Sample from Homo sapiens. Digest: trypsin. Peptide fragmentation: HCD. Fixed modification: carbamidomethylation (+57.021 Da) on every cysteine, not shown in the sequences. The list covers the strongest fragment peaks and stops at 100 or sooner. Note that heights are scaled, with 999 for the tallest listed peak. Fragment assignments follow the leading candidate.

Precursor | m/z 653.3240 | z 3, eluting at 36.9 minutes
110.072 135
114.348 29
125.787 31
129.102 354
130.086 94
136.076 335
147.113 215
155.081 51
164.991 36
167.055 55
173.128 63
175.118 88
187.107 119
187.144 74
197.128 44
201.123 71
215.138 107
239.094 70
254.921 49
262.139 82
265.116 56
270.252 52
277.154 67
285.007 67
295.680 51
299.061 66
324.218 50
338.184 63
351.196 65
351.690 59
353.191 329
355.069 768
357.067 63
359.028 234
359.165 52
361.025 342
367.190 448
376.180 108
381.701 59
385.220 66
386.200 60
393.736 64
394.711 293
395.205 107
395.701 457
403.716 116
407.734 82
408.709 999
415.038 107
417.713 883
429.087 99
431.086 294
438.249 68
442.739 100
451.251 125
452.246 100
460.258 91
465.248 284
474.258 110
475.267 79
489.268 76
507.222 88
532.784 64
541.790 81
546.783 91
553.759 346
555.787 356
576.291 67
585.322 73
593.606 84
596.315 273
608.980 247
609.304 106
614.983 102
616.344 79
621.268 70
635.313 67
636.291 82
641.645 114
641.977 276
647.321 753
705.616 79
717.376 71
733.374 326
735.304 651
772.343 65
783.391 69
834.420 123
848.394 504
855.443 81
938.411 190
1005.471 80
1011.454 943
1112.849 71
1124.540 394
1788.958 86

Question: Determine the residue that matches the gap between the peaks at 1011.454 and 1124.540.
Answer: The spacing comes out at 113.086. That corresponds to leucine or isoleucine (L/I), residue mass 113.084.

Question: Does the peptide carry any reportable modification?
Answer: Negative.

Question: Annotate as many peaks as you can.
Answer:
147.113,y1
262.139,y2
376.180,y3
507.222,y4
621.268,y5
735.304,y6
848.394,y7
1011.454,y8
1124.540,y9
614.983,y15+++
385.220,b3
596.315,b5
733.374,b6
367.190,b6++
834.420,b7
417.713,b7++
474.258,b8++
555.787,b9++
129.102,y1-H2O
130.086,y1-NH3
465.248,b4-NH3
408.709,b7-H2O++
546.783,b9-H2O++
201.123,a2
647.321,precursor-H2O+++
187.144,TI-CO internal
197.128,TI-H2O internal
215.138,TI internal
277.154,IY internal
110.072,H immonium
136.076,Y immonium

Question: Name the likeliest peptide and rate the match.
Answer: DIRPNHTIYINNMNDK
Certainty: very strong
Other contenders: none